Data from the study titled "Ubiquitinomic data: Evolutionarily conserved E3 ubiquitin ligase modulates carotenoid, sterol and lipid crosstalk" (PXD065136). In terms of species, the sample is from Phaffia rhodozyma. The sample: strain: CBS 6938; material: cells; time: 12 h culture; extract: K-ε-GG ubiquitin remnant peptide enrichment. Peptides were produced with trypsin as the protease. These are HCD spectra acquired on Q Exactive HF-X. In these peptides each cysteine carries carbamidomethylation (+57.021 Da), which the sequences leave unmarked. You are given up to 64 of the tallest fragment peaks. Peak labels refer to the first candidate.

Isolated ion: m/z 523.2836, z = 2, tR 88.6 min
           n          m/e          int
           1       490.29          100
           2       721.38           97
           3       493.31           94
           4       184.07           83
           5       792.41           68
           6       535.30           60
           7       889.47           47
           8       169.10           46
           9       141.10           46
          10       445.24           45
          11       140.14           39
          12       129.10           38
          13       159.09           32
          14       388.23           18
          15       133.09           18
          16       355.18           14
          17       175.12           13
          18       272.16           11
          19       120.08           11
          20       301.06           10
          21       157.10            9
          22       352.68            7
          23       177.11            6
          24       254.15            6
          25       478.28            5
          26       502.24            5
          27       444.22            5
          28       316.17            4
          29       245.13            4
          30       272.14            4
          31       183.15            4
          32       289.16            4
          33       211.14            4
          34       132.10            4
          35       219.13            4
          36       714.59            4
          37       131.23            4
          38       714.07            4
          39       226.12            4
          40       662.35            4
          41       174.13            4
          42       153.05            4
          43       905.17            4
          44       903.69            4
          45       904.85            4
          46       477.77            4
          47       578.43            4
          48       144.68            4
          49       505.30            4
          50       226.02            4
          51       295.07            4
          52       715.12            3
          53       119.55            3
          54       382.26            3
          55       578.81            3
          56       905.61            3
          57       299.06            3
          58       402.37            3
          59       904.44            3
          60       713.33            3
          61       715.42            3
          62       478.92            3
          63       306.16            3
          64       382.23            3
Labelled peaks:
y1	175.12
y2	289.16
y3	388.23
y4	535.30
y5	721.38
y6	792.41
y7	889.47
y7 2+	445.24
b1	157.10
b2	254.15
y2-NH3	272.14
y5-NH3 2+	352.68
a1	129.10
internal PA-CO	141.10
internal PA	169.10
internal PAW	355.18
internal PAWF	502.24
imm. F	120.08
imm. W	159.09
Leading candidate: [+43.0058]-IPAWFVNR [0.90]
Monoisotopic mass: 1044.5505 Da
Mass error: +2.1 ppm
Share of listed intensity explained: 53%
Cleavages seen: 7 of 7
Organism: Phaffia rhodozyma
Observed mass: 1044.553 Da